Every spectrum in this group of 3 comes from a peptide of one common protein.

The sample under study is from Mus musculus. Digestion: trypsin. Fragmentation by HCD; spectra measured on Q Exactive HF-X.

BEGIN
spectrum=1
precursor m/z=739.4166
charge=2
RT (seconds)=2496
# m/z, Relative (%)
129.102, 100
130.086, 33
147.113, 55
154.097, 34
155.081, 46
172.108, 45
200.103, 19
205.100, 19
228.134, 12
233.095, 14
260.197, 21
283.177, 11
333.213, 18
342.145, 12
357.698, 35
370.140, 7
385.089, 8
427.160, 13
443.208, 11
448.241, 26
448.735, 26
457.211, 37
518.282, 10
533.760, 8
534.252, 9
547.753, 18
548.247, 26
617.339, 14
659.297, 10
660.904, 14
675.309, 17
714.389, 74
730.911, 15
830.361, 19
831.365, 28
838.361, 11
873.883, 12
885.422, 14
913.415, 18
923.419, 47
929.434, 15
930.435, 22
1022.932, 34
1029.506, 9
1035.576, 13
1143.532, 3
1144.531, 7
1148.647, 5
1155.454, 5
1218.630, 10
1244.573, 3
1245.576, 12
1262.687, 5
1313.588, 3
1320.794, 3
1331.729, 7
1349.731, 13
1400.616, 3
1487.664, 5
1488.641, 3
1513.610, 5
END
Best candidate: KSNLELFKEELK
ID confidence: very strong, 99%
Other contenders: none found
Fragment matches: y1 (147.113), y2 (260.197), y4 (518.282), y8 (1035.576), y9 (1148.647), y10 (1262.687), y11 (1349.731), b10 (1218.630), b11 (1331.729), y1-H2O (129.102), y1-NH3 (130.086), precursor-NH3++ (730.911)
Probable second peptide in the scan: TMTDVVGNPEEER, 2+, precursor 738.84. Ions: b2 (233.095), y5 (659.297), y7 (830.361), y8 (929.434), y10 (1143.532), y11 (1244.573)

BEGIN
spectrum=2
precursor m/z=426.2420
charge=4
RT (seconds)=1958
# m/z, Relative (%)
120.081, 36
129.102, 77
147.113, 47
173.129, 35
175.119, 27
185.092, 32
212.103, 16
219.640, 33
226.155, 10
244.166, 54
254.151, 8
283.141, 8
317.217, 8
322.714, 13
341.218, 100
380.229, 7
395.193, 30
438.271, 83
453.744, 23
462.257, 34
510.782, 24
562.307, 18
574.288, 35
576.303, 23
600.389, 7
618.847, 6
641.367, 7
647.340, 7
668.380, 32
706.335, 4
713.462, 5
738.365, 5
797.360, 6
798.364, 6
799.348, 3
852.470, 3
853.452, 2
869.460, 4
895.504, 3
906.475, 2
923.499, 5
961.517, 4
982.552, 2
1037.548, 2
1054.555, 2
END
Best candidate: ERLKNPNAPMLPPPK
ID confidence: very strong, 99%
Other contenders: none found
Fragment matches: y1 (147.113), y2 (244.166), y3 (341.218), y4 (438.271), y4++ (219.640), b5 (641.367), b7 (852.470), b8 (923.499), b8++ (462.257), b9++ (510.782), b10++ (576.303), y1-H2O (129.102), y2-H2O (226.155), b8-NH3 (906.475), b8-NH3++ (453.744), internal NP (212.103), internal PNA (283.141)

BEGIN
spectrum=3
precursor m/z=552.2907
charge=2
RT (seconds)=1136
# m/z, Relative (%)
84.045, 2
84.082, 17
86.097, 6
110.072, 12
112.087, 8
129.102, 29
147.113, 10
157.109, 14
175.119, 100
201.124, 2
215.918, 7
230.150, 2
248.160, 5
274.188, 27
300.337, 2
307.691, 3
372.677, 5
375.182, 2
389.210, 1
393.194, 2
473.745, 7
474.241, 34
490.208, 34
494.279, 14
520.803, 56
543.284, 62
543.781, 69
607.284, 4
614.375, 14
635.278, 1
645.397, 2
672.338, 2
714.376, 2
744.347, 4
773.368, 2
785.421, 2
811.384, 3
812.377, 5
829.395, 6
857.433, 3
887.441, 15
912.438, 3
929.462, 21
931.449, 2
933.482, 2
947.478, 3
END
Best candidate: RSMDVPSRR
ID confidence: strong, 85%
Other contenders: none found
Fragment matches: y1 (175.119), y5 (614.375), y5++ (307.691), y8 (947.478), y8++ (474.241), b3 (375.182), b4 (490.208), b7 (773.368), b8 (929.462), y1-H2O (157.109), b8-NH3 (912.438), precursor-H2O++ (543.284), precursor-NH3++ (543.781), R-NH3 immonium (112.087)

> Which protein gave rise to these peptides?
U2 snRNP-associated SURP motif-containing protein (U2surp, Q6NV83).

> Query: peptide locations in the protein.
KSNLELFKEELK (201-212), RSMDVPSRR (243-251), ERLKNPNAPMLPPPK (389-403).

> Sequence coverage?
The protein has 1029 residues and they cover 36 of them (3%).